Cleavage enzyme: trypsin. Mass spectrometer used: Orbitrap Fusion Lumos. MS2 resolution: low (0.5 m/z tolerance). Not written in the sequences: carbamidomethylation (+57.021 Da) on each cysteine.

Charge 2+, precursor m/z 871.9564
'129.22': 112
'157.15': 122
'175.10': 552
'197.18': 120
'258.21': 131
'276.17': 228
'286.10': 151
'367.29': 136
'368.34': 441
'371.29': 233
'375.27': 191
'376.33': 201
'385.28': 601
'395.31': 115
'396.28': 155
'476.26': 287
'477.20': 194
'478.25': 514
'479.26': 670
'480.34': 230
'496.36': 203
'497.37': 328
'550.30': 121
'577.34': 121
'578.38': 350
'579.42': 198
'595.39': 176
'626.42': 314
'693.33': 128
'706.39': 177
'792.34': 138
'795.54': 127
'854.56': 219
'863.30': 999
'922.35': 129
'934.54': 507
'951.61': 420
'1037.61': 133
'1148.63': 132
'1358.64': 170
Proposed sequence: RVEPLPESEYSAPLR (strong)
PTMs: none | Chemical formula: C77H123N21O25 | Matched intensity: 37% | Cleavages seen: 5 of 14
Labelled peaks: 129.22 a1, 157.15 y1-H2O, 175.10 y1, 367.29 y3-H2O or b3-H2O, 385.28 y3, 577.34 b5-H2O, 578.38 b5-NH3, 595.39 b5, 706.39 y6, 863.30 p-H2O²⁺, 922.35 y8, 1037.61 b9, 1148.63 y10, 1358.64 b12 or y12